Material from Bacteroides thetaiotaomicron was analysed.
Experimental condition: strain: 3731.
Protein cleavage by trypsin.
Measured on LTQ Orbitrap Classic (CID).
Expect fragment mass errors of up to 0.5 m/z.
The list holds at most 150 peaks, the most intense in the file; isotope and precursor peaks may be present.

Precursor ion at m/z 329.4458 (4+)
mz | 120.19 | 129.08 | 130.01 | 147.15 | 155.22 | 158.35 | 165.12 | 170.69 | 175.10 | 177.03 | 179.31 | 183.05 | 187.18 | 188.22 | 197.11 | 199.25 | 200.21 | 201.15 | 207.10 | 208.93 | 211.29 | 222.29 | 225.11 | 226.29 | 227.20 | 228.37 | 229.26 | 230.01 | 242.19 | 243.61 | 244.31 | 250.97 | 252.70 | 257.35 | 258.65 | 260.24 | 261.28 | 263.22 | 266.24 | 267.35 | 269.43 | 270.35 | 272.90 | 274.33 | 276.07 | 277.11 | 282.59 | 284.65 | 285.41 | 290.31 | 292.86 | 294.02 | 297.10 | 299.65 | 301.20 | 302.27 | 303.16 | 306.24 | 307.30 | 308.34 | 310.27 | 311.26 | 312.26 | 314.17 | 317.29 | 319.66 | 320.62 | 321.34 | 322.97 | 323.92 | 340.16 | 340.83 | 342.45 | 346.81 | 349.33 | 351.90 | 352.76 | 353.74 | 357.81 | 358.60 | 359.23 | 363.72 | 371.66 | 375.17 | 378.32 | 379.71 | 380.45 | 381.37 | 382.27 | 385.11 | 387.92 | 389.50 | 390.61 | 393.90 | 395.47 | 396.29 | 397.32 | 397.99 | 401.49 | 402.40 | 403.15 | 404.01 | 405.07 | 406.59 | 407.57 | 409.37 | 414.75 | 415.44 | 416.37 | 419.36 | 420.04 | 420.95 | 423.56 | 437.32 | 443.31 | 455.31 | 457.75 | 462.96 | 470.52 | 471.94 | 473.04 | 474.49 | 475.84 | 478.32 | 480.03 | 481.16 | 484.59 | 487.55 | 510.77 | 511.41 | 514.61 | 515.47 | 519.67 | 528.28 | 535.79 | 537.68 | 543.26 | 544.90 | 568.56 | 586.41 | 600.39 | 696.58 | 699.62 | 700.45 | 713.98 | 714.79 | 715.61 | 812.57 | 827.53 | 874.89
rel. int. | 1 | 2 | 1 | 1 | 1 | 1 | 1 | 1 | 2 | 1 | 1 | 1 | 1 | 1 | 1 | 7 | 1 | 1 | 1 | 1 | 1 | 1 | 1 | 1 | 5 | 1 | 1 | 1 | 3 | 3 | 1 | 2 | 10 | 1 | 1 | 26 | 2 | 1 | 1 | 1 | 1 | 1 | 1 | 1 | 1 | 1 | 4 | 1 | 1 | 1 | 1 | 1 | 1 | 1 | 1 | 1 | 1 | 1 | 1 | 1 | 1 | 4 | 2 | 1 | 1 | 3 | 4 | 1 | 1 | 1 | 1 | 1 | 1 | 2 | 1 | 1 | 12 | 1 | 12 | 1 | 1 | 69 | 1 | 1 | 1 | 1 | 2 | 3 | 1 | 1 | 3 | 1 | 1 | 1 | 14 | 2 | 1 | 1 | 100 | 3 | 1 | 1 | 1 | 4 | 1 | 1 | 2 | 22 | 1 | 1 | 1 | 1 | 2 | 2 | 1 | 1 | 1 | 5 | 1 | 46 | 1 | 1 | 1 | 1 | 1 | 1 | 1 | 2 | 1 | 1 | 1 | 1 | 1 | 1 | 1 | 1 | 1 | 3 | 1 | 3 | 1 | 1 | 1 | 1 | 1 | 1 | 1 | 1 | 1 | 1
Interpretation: ILDKAGVDKDLK, 0.99
Mods: none
Molecular formula: C58H103N15O19
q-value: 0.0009
Protein match: Small ribosomal subunit protein uS13 (rpsM, Q8A499)
Species: Bacteroides thetaiotaomicron
Observed mass: 1313.754 Da
Residues the ladder does not order: D3-K4, G6-D8, K9-D10, L11-K12
Marked peaks:
401.49,y11+++
363.72,y10+++
260.24,y2+
395.47,y11-H2O+++
357.81,y10-H2O+++
352.76,b10+++
199.25,a2+
227.20,b2+
406.59,b8++
282.59,y8+++
387.92,y7++
544.90,y10++
242.19,y2-H2O+
423.56,y8++